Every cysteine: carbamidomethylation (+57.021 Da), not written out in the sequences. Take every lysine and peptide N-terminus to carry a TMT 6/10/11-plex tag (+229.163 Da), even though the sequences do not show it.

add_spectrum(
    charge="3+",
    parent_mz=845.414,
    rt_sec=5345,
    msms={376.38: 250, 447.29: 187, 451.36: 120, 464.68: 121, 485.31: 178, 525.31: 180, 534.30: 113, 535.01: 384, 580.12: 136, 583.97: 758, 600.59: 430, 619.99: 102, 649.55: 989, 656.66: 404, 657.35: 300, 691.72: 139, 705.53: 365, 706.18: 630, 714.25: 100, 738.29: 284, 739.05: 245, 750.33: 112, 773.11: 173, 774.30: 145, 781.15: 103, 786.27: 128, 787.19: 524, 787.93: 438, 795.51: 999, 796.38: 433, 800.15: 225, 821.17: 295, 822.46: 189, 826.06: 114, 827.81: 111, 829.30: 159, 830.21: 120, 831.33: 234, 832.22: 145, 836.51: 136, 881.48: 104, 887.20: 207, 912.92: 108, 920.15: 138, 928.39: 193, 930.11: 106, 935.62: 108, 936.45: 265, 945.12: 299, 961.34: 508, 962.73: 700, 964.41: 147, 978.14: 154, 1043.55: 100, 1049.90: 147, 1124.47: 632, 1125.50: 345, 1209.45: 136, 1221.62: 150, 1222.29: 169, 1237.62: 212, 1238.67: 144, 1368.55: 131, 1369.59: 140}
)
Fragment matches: [(451.36, "y3+"), (485.31, "b7-H3PO4++"), (534.30, "b7++"), (535.01, "b8-H3PO4++"), (580.12, "y4+"), (583.97, "b8++"), (600.59, "b9-H3PO4++"), (649.55, "b9++"), (656.66, "b10-H3PO4++"), (706.18, "b10++"), (738.29, "b11-H3PO4++"), (750.33, "y6+"), (787.19, "b11++"), (795.51, "b12-H3PO4++"), (829.30, "b5+ or y7-H2O+"), (961.34, "y8+"), (978.14, "b15++"), (1124.47, "y9+"), (1125.50, "y9+ isotope"), (1237.62, "y10+"), (1238.67, "y10+ isotope"), (1368.55, "y11+"), (1369.59, "y11+ isotope")]
Proposed sequence: SRENLS(+79.97)AVMLYNPGLEFER (probable, 90%) or S(+79.97)RENLSAVMLYNPGLEFER (unlikely, 5%)
Same sequence; the site is what is uncertain.
Chemical formula: C105[13C]4H174N28[15N]O36PS
Explained intensity: 51%
Bonds covered: 8 of 18
Protein: Kinesin-like protein KIF16B (KIF16B, Q96L93)
Precursor neutral mass: 2533.220 Da

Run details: Taxonomy: Homo sapiens. Conditions of this sample: strain: HEK293T; material: cells; extract: phosphopeptide enrichment (Fe-NTA); fraction: 6. The peptides result from digestion with trypsin. Tandem mass spectra were obtained on Orbitrap Fusion Lumos by means of CID fragmentation. Fragments were measured at unit resolution, so match them within 0.5 m/z.